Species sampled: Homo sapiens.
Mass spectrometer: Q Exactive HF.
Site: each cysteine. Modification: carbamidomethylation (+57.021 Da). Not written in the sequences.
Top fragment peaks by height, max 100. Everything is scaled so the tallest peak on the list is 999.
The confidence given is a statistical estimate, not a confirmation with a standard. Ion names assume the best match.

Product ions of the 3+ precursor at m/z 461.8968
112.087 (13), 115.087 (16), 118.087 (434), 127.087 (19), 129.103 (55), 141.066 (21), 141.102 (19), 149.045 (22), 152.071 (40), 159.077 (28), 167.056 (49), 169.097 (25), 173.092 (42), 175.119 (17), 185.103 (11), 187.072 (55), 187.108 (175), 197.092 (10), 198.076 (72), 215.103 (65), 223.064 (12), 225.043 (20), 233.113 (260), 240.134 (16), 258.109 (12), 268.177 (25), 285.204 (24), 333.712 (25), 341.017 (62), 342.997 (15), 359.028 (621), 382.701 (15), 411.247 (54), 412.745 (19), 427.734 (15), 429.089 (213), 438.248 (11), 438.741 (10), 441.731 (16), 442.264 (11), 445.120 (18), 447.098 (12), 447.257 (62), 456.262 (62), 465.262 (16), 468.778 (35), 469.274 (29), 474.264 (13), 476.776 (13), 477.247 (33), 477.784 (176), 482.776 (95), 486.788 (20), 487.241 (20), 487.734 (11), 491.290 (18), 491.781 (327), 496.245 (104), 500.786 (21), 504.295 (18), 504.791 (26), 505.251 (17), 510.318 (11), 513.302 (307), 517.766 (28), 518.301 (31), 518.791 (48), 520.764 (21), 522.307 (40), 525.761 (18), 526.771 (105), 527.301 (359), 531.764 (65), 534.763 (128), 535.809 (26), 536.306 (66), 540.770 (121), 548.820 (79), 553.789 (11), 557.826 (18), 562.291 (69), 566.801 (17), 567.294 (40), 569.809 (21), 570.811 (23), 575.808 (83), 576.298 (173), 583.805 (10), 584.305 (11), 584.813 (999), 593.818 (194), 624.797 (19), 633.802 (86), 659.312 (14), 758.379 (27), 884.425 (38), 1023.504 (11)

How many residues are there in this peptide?
It contains 13 residues.

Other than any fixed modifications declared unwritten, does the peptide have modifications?
Yes. What should be reported: phosphorylation on S4.

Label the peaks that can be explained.
mz,ion
118.09,y1
233.11,y2
285.20,b2
382.70,b6^2+
505.25,b9^2+
540.77,b10^2+
633.80,b12^2+
215.10,y2-H2O
758.38,y8-H2O
268.18,b2-NH3
411.25,b4-H3PO4
510.32,b5-H3PO4
333.71,b6-H3PO4^2+
412.75,b8-H3PO4^2+
456.26,b9-H3PO4^2+
496.25,b9-H2O^2+
491.78,b10-H3PO4^2+
531.76,b10-H2O^2+
527.30,b11-H3PO4^2+
584.81,b12-H3PO4^2+
624.80,b12-H2O^2+
141.07,internal-GT-H2O
159.08,internal-GT
187.07,internal-AD
258.11,internal-AAD
112.09,imm. R-NH3

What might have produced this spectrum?
KRGS(ph)VRGTSAADV
How sure: 95%

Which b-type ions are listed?
b2, b6, b9, b10 and b12.